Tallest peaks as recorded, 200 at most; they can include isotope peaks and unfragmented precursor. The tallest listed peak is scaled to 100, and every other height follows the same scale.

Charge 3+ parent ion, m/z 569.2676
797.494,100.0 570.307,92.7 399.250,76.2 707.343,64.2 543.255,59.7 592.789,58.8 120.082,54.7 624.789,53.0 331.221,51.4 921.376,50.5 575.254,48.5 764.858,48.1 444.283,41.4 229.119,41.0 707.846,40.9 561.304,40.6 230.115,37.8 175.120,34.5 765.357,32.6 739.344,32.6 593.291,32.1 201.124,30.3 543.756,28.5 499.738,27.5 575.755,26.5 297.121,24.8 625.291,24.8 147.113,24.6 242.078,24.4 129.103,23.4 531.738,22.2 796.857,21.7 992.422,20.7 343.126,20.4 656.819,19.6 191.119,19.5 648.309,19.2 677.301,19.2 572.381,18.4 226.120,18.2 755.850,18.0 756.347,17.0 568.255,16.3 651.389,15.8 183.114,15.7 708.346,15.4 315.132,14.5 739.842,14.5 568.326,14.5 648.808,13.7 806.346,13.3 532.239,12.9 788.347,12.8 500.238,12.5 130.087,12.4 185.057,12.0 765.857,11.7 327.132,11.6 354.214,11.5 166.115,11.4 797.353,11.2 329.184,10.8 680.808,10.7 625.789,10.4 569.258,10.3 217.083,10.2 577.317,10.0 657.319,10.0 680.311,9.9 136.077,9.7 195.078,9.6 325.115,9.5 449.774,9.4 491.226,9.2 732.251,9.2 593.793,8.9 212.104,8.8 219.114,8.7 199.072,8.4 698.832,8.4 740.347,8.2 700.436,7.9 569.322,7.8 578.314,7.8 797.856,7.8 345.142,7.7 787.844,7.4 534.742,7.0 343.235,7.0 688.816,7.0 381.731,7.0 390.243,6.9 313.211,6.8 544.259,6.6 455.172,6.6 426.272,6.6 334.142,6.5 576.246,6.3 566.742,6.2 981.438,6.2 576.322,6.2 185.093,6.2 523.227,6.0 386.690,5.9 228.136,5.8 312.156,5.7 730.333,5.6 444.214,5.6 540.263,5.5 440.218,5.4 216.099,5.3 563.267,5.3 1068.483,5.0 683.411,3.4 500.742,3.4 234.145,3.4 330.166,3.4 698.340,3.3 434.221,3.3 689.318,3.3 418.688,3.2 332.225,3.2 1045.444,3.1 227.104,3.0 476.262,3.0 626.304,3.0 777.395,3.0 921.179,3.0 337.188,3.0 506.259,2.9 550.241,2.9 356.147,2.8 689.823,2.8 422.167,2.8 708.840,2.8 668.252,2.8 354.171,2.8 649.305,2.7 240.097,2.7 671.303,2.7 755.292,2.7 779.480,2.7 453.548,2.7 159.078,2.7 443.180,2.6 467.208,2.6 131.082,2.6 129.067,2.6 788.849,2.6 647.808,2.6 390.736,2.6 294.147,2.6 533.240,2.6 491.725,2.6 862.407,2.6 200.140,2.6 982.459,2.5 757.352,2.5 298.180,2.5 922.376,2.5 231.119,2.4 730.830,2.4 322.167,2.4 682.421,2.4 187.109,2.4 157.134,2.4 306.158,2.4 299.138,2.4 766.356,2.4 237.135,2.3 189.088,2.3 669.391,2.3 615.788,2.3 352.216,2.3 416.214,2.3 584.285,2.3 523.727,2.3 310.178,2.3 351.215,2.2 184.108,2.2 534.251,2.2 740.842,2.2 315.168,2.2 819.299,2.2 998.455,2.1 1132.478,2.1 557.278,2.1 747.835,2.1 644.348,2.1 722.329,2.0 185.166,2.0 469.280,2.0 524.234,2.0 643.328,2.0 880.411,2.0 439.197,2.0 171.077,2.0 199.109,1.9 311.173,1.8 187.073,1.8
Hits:
  IDTQVSPEEM(ox)NDRR 99%
PTMs: oxidation on M10
Chemical formula: C67H112N22O28S
Calculated mass: 1704.7737 Da
Error: +4.3 ppm
Intensity explained: 47%
Backbone bonds with an ion: 10 of 13
Order not fixed by the main ion series: P7-E8, M10-D12
Explained peaks: y1 at 175.12; y2 at 331.22; y2^2 at 166.12; y5^2 at 354.17; y6^2 at 418.69; y8^2 at 531.74; y9^2 at 575.25; y10^2 at 624.79; y11^2 at 688.82; y12^2 at 739.34; y13^2 at 796.86; b2 at 229.12; b3 at 330.17; y2-18 at 313.21; y5-64 at 643.33; y5-64^2 at 322.17; y6-64^2 at 386.69; y8-17 at 1045.44; y8-64^2 at 499.74; y8-17^2 at 523.23; y9-17 at 1132.48; y9-64^2 at 543.26; y9-17^2 at 566.74; y10-64^2 at 592.79; y10-18^2 at 615.79; y11-64^2 at 656.82; y11-17^2 at 680.31; y12-64^2 at 707.34; y12-18^2 at 730.33; y13-64^2 at 764.86; y13-18^2 at 787.84; y13-17^2 at 788.35; b3-18 at 312.16; b4-18 at 440.22; b5-17 at 540.26; a2 at 201.12; prec-18^3 at 563.27; int(TQV-18) at 311.17; int(QVS) at 315.17; int(DTQ-18) at 327.13; int(TQV) at 329.18; int(DTQ) at 345.14; int(PEE) at 356.15; int(TQVS) at 416.21; int(SPEE) at 443.18; int(DTQV) at 444.21; int(PEEM(ox)ND) at 732.25; y2 13C at 332.23; y8-64^2 13C at 500.24; y8-64^2 13C2 at 500.74; y8-17^2 13C at 523.73; y8^2 13C at 532.24; y9-64^2 13C at 543.76; y9-64^2 13C2 at 544.26; y9^2 13C at 575.76; y10-64^2 13C at 593.29; y10-64^2 13C2 at 593.79; y10^2 13C at 625.29; y10^2 13C2 at 625.79; y11-64^2 13C at 657.32; y11-17^2 13C at 680.81; y11^2 13C at 689.32; y11^2 13C2 at 689.82; y12-64^2 13C at 707.85; y12-64^2 13C2 at 708.35; y12-18^2 13C at 730.83; y12^2 13C at 739.84; y12^2 13C2 at 740.35; y12^2 13C3 at 740.84; y13-64^2 13C at 765.36; y13-64^2 13C2 at 765.86; y13-64^2 13C3 at 766.36; y13-17^2 13C at 788.85; y13^2 13C at 797.35; y13^2 13C2 at 797.86

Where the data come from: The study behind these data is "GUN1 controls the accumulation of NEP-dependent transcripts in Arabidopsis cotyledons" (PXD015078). Organism: Arabidopsis thaliana. The sample: strain: Col-0; genotype: wild type; material: seedlings (cotyledons); treatment: none (no lincomycin); time: 6 days after sowing; extract: soluble protein fraction. Digested with trypsin. The spectra were recorded on Q Exactive.